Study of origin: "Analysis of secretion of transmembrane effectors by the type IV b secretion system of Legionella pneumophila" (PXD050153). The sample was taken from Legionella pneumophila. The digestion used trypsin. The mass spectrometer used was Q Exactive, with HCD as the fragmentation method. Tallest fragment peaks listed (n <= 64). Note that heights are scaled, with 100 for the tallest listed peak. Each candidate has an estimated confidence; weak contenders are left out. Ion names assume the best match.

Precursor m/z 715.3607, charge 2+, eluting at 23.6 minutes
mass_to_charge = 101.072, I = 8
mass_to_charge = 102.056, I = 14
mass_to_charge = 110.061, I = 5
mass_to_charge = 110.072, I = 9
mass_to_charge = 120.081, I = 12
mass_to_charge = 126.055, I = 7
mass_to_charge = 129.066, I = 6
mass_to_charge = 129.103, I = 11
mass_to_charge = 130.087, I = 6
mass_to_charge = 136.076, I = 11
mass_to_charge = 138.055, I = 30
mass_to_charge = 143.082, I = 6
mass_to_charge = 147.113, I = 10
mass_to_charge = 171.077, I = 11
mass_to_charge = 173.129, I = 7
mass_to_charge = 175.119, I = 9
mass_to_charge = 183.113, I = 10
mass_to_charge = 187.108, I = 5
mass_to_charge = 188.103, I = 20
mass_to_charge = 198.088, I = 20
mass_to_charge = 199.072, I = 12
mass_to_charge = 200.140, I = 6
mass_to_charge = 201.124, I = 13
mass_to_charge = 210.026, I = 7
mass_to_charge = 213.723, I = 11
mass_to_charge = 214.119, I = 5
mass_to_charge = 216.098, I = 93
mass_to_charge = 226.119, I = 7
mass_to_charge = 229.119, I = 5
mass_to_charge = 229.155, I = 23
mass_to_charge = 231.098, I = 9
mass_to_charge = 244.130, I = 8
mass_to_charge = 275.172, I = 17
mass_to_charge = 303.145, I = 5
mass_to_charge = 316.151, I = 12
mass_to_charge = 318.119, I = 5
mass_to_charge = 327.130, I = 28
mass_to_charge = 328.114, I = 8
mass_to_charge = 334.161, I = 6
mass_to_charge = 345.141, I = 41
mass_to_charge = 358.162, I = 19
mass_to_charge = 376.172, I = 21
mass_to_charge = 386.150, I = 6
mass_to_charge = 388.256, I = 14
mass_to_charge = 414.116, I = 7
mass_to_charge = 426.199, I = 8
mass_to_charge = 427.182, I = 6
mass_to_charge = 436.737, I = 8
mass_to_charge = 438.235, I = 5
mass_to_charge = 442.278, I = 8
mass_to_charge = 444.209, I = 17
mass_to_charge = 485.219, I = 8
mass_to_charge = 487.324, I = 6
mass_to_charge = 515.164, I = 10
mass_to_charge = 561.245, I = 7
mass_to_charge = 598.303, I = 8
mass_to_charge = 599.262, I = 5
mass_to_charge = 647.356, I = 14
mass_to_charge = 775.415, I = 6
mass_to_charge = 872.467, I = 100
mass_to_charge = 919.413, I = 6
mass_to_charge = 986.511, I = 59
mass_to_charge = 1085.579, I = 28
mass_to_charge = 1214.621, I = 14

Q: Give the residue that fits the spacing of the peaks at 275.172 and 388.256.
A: Measured gap 113.084 versus residue mass 113.084: a match to leucine or isoleucine (L/I).

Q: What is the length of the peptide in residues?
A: 13 residues in total.

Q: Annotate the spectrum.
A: Q immonium 101.072, E immonium 102.056, GA internal 129.066, y1-18 129.103, y1-17 130.087, y1 147.113, a2 188.103, b2-18 198.088, b2-17 199.072, y2-18 200.140, y2-17 201.124, VN internal 214.119, b2 216.098, PQ internal 226.119, EV internal 229.119, TE internal 231.098, y3 275.172, b3-18 327.130, b3-17 328.114, b3 345.141, PQC[Carbamidomethyl] internal 386.150, y4 388.256, b4-18 426.199, b4-17 427.182, y8(2+) 436.737, b4 444.209, PQC[Carbamidomethyl]V internal 485.219, y5 487.324, PQC[Carbamidomethyl]VL internal 598.303, y6 647.356, y7 775.415, y8 872.467, y9 986.511, y10 1085.579, y11 1214.621

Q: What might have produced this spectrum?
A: NTEVNPQC[Carbamidomethyl]VLGAK - 0.99